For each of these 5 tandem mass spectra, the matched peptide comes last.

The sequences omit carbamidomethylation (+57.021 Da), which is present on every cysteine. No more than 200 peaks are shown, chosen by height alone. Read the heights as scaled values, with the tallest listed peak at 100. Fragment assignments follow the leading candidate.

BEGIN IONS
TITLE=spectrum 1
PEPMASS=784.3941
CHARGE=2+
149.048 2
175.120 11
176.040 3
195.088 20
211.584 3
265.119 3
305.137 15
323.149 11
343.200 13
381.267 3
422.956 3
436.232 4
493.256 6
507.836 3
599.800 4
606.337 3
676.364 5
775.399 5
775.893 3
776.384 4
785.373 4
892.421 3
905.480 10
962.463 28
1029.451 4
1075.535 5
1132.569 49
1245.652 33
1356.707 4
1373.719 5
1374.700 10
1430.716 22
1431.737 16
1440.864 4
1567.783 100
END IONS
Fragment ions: 175.120 -> y1 +R, 676.364 -> y6, 962.463 -> y9 +GND, 1075.535 -> y10 +L, 1132.569 -> y11 +G, 1245.652 -> y12 +L, 1373.719 -> y13 +Q, 1430.716 -> y14 +G, 195.088 -> b2 +HG, 323.149 -> b3 +Q, 436.232 -> b4 +L, 493.256 -> b5 +G, 606.337 -> b6 +L, 892.421 -> b9 +GND, 1356.707 -> y13-NH3, 305.137 -> b3-H2O, 775.399 -> precursor-H2O++, 1567.783 -> precursor
Peptide: HGQLGLGNDVLSSDR
Estimated confidence: 0.99
Mass error: -0.9 ppm
Taxon: Trichoplusia ni
Precursor neutral mass: 1566.774 Da

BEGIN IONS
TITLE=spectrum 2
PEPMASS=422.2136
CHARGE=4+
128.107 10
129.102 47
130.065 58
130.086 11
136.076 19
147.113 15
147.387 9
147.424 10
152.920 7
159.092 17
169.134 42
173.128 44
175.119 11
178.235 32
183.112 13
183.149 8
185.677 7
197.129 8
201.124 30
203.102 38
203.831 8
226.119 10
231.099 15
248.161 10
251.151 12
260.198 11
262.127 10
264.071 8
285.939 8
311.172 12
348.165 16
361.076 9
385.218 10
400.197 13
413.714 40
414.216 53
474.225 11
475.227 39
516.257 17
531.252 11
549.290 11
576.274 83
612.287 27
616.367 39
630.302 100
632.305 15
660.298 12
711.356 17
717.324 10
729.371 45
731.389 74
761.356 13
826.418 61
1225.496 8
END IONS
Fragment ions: 147.113 -> y1 +K, 248.161 -> y2 +T, 385.218 -> y3 +H, 516.257 -> y4 +M, 630.302 -> y5 +N, 729.371 -> y6 +V, 826.418 -> y7 +P, 413.714 -> y7++, 201.124 -> b2 +VT, 129.102 -> y1-H2O, 130.086 -> y1-NH3, 612.287 -> y5-H2O, 711.356 -> y6-H2O, 183.112 -> b2-H2O, 761.356 -> b13-H2O++, 173.128 -> a2, 311.172 -> internal PVN, 531.252 -> internal DKWT, 159.092 -> immonium W
Peptide: VTEDKWTPVNMHTK
Estimated confidence: 0.99
Mass error: +0.6 ppm
Taxon: Trichoplusia ni
Precursor neutral mass: 1684.825 Da

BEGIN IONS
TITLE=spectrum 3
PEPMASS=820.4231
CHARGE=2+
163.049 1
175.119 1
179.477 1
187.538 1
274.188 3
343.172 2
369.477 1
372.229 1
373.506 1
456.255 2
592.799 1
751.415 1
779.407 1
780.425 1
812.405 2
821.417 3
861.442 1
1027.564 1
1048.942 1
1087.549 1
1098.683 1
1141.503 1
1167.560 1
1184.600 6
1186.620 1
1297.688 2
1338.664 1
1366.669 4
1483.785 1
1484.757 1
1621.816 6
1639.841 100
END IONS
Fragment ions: 175.119 -> y1 +R, 274.188 -> y2 +V, 861.442 -> y9, 1087.549 -> y11 +PE, 1184.600 -> y12 +P, 592.799 -> y12++, 1297.688 -> y13 +I, 343.172 -> b3 +RGE, 456.255 -> b4 +I, 779.407 -> b7 +PPE, 1366.669 -> b14, 1167.560 -> y12-NH3, 751.415 -> a7, 1338.664 -> a14, 1639.841 -> precursor
Peptide: RGEIPPELSGSGGEVR
Estimated confidence: 0.90
Mass error: -0.5 ppm
Taxon: Trichoplusia ni
Precursor neutral mass: 1638.832 Da

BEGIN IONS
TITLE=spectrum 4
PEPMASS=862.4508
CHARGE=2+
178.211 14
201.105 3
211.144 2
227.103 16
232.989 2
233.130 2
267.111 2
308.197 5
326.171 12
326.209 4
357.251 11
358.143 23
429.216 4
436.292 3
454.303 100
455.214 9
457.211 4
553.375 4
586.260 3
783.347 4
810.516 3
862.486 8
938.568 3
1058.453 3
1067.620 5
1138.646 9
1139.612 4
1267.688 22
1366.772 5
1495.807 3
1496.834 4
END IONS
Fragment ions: 357.251 -> y3 +PIK, 454.303 -> y4 +P, 553.375 -> y5 +V, 810.516 -> y8 +SGI, 938.568 -> y9 +Q, 1067.620 -> y10 +E, 1138.646 -> y11 +A, 1267.688 -> y12 +E, 1366.772 -> y13 +V, 1495.807 -> y14 +E, 358.143 -> b3 +MPE, 457.211 -> b4 +V, 586.260 -> b5 +E, 1058.453 -> b10, 436.292 -> y4-H2O, 201.105 -> a2, 429.216 -> a4, 211.144 -> internal PI, 227.103 -> internal PE, 308.197 -> internal PPI, 326.171 -> internal PEV, 455.214 -> internal PEVE
Peptide: MPEVEAEQSGIVPPIK
Estimated confidence: 0.99
Mass error: +0.5 ppm
Taxon: Trichoplusia ni
Precursor neutral mass: 1722.887 Da

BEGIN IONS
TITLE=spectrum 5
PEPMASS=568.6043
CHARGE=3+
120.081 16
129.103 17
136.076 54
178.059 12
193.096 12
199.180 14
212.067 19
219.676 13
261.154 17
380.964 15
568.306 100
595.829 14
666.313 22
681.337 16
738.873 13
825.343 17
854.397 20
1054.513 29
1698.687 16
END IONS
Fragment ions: 261.154 -> y2 +NK, 666.313 -> y5 +EEF, 854.397 -> y7 +TS, 1054.513 -> y9 +SI, 681.337 -> y12++ +VAH, 129.103 -> y1-H2O, 212.067 -> b2-NH3, 120.081 -> immonium F
Peptide: NNNVAHSITSEEFNK
Estimated confidence: 0.90
Mass error: -0.0 ppm
Taxon: Trichoplusia ni
Precursor neutral mass: 1702.791 Da

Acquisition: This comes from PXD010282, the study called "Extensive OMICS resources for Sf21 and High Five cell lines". Species listed for the study: Spodoptera frugiperda and Trichoplusia ni. Proteogenomic resource study building genome assemblies and gene predictions for the insect cell lines Sf21 (Spodoptera frugiperda) and High Five (Trichoplusia ni). Deep proteomes of each cell line were acquired to validate predicted genes; there is no experimental treatment. Digestion enzyme: trypsin. These are deconvoluted peaks, so an ion of higher charge, the precursor included, can appear at its 1+ m/z.